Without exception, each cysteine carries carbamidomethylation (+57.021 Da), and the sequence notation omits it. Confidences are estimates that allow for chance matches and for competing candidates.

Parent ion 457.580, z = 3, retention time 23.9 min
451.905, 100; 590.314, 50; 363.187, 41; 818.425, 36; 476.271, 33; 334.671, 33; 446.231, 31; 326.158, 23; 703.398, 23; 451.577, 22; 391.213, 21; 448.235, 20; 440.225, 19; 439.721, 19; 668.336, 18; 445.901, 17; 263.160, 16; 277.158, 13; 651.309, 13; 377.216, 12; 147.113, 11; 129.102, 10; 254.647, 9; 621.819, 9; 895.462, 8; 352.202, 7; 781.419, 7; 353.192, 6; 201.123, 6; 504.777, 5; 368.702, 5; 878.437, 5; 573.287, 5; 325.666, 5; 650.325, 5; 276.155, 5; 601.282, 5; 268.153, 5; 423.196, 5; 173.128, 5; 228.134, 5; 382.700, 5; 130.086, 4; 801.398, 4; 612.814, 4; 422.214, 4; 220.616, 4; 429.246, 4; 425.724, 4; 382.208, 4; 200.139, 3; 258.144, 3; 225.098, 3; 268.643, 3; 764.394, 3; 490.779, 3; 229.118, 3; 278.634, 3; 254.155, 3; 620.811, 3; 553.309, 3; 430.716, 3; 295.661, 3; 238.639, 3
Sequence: KSHSLDLNISEK 0.99
Mods: none
Formula: C58H99N17O21
Calculated mass: 1369.7201 Da
Intensity explained: 85%
Backbone bonds with an ion: 10 of 11
Neutral mass: 1369.718 Da
What each peak is: [(129.102, "y1-H2O"), (130.086, "y1-NH3"), (147.113, "y1"), (173.128, "int SL-CO"), (200.139, "int LN-CO"), (201.123, "int SL"), (220.616, "b4²⁺"), (225.098, "int SH"), (228.134, "int LN"), (229.118, "int LD"), (238.639, "y4²⁺"), (258.144, "y2-H2O"), (268.153, "b5-H2O²⁺"), (268.643, "b5-NH3²⁺"), (276.155, "y2"), (277.158, "b5²⁺"), (295.661, "y5²⁺"), (325.666, "b6-H2O²⁺"), (326.158, "b6-NH3²⁺"), (334.671, "b6²⁺"), (352.202, "y6²⁺"), (353.192, "b3"), (363.187, "y3"), (382.208, "b7-H2O²⁺"), (382.700, "b7-NH3²⁺"), (391.213, "b7²⁺"), (422.214, "b4-H2O"), (423.196, "b4-NH3"), (439.721, "b8-NH3²⁺"), (440.225, "b4"), (448.235, "b8²⁺"), (451.577, "p-H2O³⁺"), (451.905, "p-NH3³⁺"), (476.271, "y4"), (504.777, "b9²⁺"), (553.309, "b5"), (573.287, "y5-NH3"), (590.314, "y5"), (612.814, "b11²⁺"), (621.819, "y11²⁺"), (650.325, "b6-H2O"), (651.309, "b6-NH3"), (668.336, "b6"), (703.398, "y6"), (764.394, "b7-NH3"), (781.419, "b7"), (801.398, "y7-NH3"), (818.425, "y7"), (878.437, "b8-NH3"), (895.462, "b8")]

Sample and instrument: Sample details: run type: standard. Ions fragmented via HCD. These are synthetic peptides, not a digest.